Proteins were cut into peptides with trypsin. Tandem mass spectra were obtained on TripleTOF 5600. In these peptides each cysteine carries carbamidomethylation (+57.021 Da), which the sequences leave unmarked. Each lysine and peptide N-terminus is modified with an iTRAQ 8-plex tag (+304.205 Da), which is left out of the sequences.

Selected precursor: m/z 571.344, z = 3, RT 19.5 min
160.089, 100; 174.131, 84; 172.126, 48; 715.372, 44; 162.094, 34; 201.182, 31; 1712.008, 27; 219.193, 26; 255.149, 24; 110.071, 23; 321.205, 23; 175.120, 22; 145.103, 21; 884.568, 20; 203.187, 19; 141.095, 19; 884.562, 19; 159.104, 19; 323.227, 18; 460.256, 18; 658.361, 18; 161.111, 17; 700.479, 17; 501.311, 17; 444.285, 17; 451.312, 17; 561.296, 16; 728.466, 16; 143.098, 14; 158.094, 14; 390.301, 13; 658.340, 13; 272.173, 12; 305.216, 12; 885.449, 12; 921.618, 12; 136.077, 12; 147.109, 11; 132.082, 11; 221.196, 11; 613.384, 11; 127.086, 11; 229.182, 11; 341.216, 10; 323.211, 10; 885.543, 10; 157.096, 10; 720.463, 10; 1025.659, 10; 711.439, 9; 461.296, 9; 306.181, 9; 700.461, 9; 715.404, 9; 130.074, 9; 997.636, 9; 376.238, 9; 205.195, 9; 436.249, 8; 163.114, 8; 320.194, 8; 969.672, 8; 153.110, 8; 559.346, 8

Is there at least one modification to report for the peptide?
No reportable modification.

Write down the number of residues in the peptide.
The peptide is 14 residues long.

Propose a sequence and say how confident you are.
1. RGPLVGIGPTSTPR (99%)

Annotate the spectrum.
- y1, 175.120
- y2, 272.173
- y4, 460.256
- y5, 561.296
- y6, 658.361
- y7, 715.372
- b4, 728.466
- b6, 884.562
- b7, 997.636
- y1-NH3, 158.094
- y2-NH3, 255.149
- b2-NH3, 501.311
- b4-NH3, 711.439
- a4, 700.479
- p, 1712.008

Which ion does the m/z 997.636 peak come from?
The ion observed at m/z 997.636 is b7. It represents the first 7 residues (RGPLVGI), charge 1+.

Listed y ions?
y1, y2, y4, y5, y6 and y7.